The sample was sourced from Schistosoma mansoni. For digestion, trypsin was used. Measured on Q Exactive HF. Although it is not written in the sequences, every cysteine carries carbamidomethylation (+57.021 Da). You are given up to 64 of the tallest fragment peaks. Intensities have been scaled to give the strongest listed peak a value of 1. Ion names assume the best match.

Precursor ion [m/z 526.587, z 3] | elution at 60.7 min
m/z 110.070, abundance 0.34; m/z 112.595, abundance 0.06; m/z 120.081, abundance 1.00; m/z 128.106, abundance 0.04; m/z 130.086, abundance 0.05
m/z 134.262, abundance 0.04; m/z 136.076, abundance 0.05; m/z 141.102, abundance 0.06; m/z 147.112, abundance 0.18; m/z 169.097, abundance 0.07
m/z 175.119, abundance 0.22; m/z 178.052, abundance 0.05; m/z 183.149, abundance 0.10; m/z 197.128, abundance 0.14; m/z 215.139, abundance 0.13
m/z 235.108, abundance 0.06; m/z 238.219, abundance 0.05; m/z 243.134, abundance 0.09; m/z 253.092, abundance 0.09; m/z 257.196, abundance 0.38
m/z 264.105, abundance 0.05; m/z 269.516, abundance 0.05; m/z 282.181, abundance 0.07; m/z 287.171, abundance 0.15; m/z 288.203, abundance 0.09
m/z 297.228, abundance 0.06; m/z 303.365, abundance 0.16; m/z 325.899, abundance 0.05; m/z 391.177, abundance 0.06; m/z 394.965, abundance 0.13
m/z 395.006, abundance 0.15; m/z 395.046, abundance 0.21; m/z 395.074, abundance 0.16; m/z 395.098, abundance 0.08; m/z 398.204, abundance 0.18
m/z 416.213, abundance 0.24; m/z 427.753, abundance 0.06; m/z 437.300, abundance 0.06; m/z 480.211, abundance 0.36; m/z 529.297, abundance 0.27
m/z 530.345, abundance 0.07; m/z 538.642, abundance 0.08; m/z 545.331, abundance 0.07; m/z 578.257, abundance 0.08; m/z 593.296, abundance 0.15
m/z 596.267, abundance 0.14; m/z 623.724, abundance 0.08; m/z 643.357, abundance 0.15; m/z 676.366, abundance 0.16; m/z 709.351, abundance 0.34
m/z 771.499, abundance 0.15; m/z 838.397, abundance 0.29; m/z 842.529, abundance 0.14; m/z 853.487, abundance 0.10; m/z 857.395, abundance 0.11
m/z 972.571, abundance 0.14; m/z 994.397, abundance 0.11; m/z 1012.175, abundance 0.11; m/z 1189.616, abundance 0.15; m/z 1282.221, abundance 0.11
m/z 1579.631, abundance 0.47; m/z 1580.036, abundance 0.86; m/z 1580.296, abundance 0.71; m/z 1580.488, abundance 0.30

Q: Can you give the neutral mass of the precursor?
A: In daltons, 1576.739, from (m/z − 1.00728) × 3.

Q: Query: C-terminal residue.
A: K, that is, lysine.

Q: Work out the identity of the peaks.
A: 110.070 H immonium | 120.081 F immonium | 130.086 y1-NH3 | 147.112 y1 | 197.128 b2-H2O | 215.139 b2 | 287.171 y3-CH4SO | 416.213 y4-CH4SO | 480.211 y4 | 529.297 y5-CH4SO | 578.257 b5-H2O | 593.296 y5 | 596.267 b5 | 676.366 y6-CH4SO | 709.351 b6 | 838.397 b7

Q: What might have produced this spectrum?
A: TLHDELEFIEGM[+15.9949]K, 0.99
Probable second peptide in the scan: IPALLVGIEK (2+, m/z 526.84): 282.181 b3 | 545.331 y5 | 771.499 y7 | 842.529 y8